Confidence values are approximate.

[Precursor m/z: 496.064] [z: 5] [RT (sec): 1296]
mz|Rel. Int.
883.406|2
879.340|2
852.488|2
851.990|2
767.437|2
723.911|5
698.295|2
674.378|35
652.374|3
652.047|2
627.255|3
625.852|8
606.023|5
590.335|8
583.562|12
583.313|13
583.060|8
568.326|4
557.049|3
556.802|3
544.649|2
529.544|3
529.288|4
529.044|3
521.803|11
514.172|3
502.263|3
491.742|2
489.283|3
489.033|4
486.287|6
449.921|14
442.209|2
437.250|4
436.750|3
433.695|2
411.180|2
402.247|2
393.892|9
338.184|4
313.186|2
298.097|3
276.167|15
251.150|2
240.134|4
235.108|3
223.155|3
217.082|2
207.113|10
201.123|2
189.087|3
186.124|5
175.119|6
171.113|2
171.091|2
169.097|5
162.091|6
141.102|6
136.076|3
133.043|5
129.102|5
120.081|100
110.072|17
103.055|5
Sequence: FSEC(+57.02)HLAK(+57.02)VPAHAVITRPETR 0.80; else FSEC(+57.02)H(+57.02)LAKVPAHAVITRPETR 0.05
Measured neutral mass: 2475.284 Da
Annotated peaks, assuming the first: 120.081 = F immonium; 674.378 = y(12)²⁺; 110.072 = H immonium; 276.167 = y(2); 449.921 = y(12)³⁺; 521.803 = y(9)²⁺; 207.113 = a(2); 393.892 = y(10)³⁺; 590.335 = y(10)²⁺; 625.852 = y(11)²⁺; 486.287 = y(8)²⁺; 175.119 = y(1); 141.102 = internal PA-CO; 133.043 = C(cam) immonium; 169.097 = internal PA; 723.911 = y(13)²⁺; 606.023 = y(16)³⁺; 568.326 = y(15)³⁺; 502.263 = y(4); 189.087 = internal SE-CO; 235.108 = b(2); 436.750 = y(7)²⁺; 514.172 = internal SEC(+57.02)H; 298.097 = internal C(+57.02)H; 223.155 = internal HL-CO; 251.150 = internal HL; 852.488 = y(15)²⁺+i; 217.082 = internal SE; 171.113 = internal AV; 851.990 = y(15)²⁺; 544.649 = y(14)³⁺; 411.180 = internal C(+57.02)HL

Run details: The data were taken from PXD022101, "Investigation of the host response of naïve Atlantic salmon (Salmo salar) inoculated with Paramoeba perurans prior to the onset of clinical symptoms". Derived from Salmo salar. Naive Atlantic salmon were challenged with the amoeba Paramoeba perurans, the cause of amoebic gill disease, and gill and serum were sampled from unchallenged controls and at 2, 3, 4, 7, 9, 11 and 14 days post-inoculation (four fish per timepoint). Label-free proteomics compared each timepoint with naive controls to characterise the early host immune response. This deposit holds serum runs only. Proteolytic enzyme: trypsin. How were the spectra acquired? On Q Exactive, using HCD.